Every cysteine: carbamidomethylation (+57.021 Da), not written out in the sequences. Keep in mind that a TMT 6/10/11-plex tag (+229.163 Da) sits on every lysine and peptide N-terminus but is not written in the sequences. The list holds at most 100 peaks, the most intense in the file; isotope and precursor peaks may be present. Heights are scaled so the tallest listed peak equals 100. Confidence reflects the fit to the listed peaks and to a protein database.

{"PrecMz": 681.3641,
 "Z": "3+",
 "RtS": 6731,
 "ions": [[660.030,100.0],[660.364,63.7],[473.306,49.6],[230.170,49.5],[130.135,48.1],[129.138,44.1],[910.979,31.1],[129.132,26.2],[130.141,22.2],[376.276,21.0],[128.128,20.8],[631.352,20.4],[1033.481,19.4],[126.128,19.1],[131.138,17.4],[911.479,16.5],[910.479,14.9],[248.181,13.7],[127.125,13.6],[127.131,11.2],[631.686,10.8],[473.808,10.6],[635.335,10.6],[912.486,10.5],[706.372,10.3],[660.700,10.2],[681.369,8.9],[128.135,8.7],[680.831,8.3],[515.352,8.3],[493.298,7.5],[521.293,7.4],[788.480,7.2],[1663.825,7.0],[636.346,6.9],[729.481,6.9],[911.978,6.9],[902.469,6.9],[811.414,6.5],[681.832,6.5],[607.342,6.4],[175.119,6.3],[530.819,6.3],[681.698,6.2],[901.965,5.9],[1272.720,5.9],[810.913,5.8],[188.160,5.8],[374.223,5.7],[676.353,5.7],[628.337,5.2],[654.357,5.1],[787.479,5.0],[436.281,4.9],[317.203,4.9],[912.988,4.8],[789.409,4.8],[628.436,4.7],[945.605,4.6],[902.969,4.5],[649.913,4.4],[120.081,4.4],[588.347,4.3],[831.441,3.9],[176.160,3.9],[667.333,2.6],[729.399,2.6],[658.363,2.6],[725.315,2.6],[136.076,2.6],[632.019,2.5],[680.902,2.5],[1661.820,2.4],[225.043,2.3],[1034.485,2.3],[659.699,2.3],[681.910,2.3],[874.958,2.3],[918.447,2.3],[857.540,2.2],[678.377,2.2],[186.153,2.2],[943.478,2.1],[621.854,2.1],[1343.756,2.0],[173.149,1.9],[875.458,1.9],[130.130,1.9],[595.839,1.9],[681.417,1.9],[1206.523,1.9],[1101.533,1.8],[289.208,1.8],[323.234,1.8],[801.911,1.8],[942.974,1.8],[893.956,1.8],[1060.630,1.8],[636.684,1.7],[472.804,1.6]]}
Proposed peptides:
1. SGFNAM(ox)EDAQTLRK (confidence 0.99)
Modifications: oxidation on M6 | Chemical formula: C81[13C]8H146N22[15N]2O28S | Calculated mass: 2041.0668 Da | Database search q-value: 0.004 | Protein match: Annexin A4 (ANXA4, P09525) | Neutral mass: 2041.070 Da | Peptide ends: one end was not made by the enzyme | Residues the ladder does not order: M6-E7, A9-T11, L12-R13
Assigned peaks:
ion	m/z
immonium F	120.081
tag reporter	126.128
tag reporter	127.125
tag reporter	127.131
tag reporter	128.128
tag reporter	128.135
tag reporter	129.132
tag reporter	129.138
tag reporter	130.130
tag reporter	130.135
tag reporter	130.141
tag reporter	131.138
tag ion	230.170
a1+	289.208
b1+	317.203
y3++	323.234
b2+	374.223
y1+	376.276
y6++	473.306
y6++ iso1	473.808
a3+	493.298
y2-NH3+	515.352
b3+	521.293
y7++	530.819
a4+	607.342
y3-NH3+	628.436
b4+	635.335
precursor-CH4SO+++	660.030
precursor-CH4SO+++ iso1	660.364
precursor-CH4SO+++ iso2	660.700
a5+	678.377
b5+	706.372
y4-NH3+	729.481
b6-CH4SO+	789.409
y5-NH3+	857.540
b7-CH4SO+	918.447
y6+	945.605
b8-CH4SO+	1033.481
b8-CH4SO+ iso1	1034.485
y7+	1060.630
y10-CH4SO+	1343.756

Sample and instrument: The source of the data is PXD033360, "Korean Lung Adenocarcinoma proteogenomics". The specimen is from Homo sapiens. Conditions of this sample: material: lung tissue; clinical group: never-smoker lung adenocarcinoma without EGFR or ALK alteration; extract: tryptic peptides, high-pH reversed-phase fraction, global proteome; fraction: 20. Enzymatic digestion was performed using trypsin. MS instrument: Q Exactive | fragmentation: HCD.